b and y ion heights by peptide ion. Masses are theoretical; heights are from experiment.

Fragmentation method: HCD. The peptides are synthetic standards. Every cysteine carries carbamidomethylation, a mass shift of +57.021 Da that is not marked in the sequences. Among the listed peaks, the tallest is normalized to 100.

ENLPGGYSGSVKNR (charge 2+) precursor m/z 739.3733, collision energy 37
	1121.570   100 y11
	244.093   60 b2
	561.289   60 y11^2+
	1024.517   41 y10
	747.411   33 y7
	660.379   18 y6
	967.496   16 y9
	910.474   10 y8
	512.762   9 y10^2+
	484.251   7 y9^2+
	175.119   6 y1
	417.257   6 y3
	289.162   5 y2
	357.177   5 b3
	603.357   4 y5
	617.831   4 y12^2+
	516.325   3 y4
	1234.654   3 y12
	374.209   2 y7^2+
	455.741   1 y8^2+

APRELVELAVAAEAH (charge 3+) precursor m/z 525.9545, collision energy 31
	498.231   100 y5
	795.436   91 b7
	597.299   59 y6
	156.077   55 y1
	427.194   48 y4
	979.557   40 b9
	668.336   38 y7
	454.764   36 b8^2+
	227.114   35 y2
	908.520   27 b8
	398.222   26 b7^2+
	666.393   25 b6
	490.282   17 b9^2+
	567.325   16 b5
	356.156   15 y3
	299.153   9 y6^2+
	781.420   8 y8
	333.700   4 b6^2+
	910.463   4 y9
	249.619   2 y5^2+
	284.166   2 b5^2+
	454.241   2 b4
	325.198   1 b3
	539.816   1 b10^2+

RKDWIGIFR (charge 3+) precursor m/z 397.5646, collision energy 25
	492.293   100 y4
	350.200   13 b5^2+
	586.310   13 b4
	322.187   10 y2
	293.658   8 b4^2+
	400.230   8 b3
	435.271   7 y3
	605.377   7 y5
	175.119   3 y1
	303.192   2 y5^2+
	699.394   2 b5
	756.415   2 b6

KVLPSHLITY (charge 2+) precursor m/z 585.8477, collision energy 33
	331.703   100 b6^2+
	283.129   78 y2
	662.398   75 b6
	388.245   64 b7^2+
	182.081   42 y1
	775.482   42 b7
	341.255   28 b3
	830.441   28 y7
	943.525   25 y8
	888.567   22 b8
	228.171   17 b2
	444.787   14 b8^2+
	525.340   14 b5
	1042.593   11 y9
	646.356   8 y5
	495.311   6 b9^2+

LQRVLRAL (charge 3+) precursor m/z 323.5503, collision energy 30
	428.280   100 y7^2+
	364.250   13 y6^2+
	419.275   13 b7^2+
	472.324   10 y4
	571.393   10 y5
	359.240   7 y3
	132.102   4 y1
	203.139   3 y2
	398.251   2 b3
	497.319   2 b4

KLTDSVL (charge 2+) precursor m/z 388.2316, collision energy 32
	132.102   100 y1
	545.293   26 b5
	644.361   17 b6
	458.261   15 b4
	343.234   10 b3
	242.186   8 b2

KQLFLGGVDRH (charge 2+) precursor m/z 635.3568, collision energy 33
	156.077   100 y1
	640.316   62 y6
	1013.553   57 y9
	900.469   46 y8
	753.400   45 y7
	1141.611   21 y10
	312.178   18 y2
	370.245   18 b3
	257.161   15 b2
	583.295   13 y5
	630.397   11 b5
	517.313   8 b4
	571.309   7 y10^2+
	557.822   6 b10^2+
	958.536   4 b9
	1114.637   4 b10
	377.204   3 y7^2+
	427.205   3 y3
	507.280   2 y9^2+

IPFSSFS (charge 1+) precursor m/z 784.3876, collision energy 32
	671.304   100 y6
	211.144   73 b2
	445.245   38 b4
	358.213   36 b3
	253.118   22 y2
	532.277   17 b5
	679.345   10 b6
	427.182   9 y4
	574.251   6 y5
	340.150   4 y3

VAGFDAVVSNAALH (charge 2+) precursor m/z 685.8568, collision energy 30
	711.378   100 y7
	612.310   70 y6
	996.511   50 y10
	810.447   49 y8
	171.113   48 b2
	228.134   46 b3
	156.077   39 y1
	881.484   36 y9
	561.267   28 b6
	490.230   27 b5
	269.161   25 y2
	1200.601   25 y12
	525.278   17 y5
	660.335   15 b7
	340.198   12 y3
	411.235   11 y4
	1143.579   9 y11
	375.203   6 b4
	1271.638   6 y13
	636.323   3 y13^2+

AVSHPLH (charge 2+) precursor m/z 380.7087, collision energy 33
	156.077   100 y1
	366.214   80 y3
	269.161   18 y2
	590.305   16 y5
	295.656   13 y5^2+
	171.113   12 b2
	252.140   8 y4^2+
	395.204   6 b4
	503.272   4 y4
	492.257   3 b5